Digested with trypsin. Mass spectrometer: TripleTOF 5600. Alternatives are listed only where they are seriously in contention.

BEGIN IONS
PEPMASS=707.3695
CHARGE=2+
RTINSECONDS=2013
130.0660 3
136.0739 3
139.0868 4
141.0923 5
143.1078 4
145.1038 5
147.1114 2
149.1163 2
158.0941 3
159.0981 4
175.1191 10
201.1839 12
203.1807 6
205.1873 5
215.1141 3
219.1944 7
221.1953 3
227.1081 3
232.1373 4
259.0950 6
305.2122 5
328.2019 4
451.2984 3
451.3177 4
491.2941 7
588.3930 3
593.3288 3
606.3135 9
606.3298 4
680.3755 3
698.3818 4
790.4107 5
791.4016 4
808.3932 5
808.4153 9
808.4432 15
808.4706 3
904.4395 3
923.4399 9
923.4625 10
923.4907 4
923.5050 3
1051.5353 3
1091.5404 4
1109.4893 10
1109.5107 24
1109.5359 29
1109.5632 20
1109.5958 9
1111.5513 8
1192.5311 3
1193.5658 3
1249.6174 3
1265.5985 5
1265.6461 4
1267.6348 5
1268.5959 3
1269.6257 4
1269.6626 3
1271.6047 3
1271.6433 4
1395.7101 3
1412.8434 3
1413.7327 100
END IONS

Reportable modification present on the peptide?
Yes. Modification(s): an iTRAQ 8-plex tag on the N-terminus.

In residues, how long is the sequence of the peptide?
Length: 9 residues.

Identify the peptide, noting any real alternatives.
(+304.21)-WDQSTFLGR (confidence 99%)

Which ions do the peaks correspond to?
* 158.0941 = y1-NH3+
* 175.1191 = y1+
* 215.1141 = y2-NH3+
* 232.1373 = y2+
* 305.2122 = tag ion
* 328.2019 = y3-NH3+
* 491.2941 = b1+
* 593.3288 = y5+
* 606.3135 = b2+
* 680.3755 = y6+
* 698.3818 = prec-H2O++
* 790.4107 = y7-H2O+
* 791.4016 = y7-NH3+
* 808.4432 = y7+
* 904.4395 = b5-H2O+
* 923.4625 = y8+
* 1051.5353 = b6-H2O+

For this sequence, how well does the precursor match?
The calculated m/z comes out at 707.3750, for an error of -7.8 ppm.

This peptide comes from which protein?
Sidoreflexin (SFXN3, A0ABI7WZG2), residues 69 to 77.

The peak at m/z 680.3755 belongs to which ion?
Peak at m/z 680.3755, assigned y6+: the last 6 residues (STFLGR), charge 1+.

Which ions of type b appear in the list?
b1 and b2.